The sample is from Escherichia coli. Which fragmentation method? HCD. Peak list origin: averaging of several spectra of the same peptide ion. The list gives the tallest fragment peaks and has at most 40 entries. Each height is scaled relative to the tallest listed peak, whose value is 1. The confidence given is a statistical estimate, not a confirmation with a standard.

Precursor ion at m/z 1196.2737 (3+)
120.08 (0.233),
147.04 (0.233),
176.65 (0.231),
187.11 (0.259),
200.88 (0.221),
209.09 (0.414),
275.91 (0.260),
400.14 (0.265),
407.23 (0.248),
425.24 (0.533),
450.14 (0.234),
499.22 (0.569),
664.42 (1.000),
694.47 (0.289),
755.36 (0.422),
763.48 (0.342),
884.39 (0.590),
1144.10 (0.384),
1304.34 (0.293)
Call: Q(pyro)VLTSQDEFVVAPGFSTDPLEEQHSVVPGLLHK
Est. probability: 0.60
Fragment ions:
y6	664.42
y7 +V	763.48
y21++	1144.10
b4	425.24
b7 +SQD	755.36
b8 +E	884.39
b4-H2O	407.23
internal SV	187.11
F immonium	120.08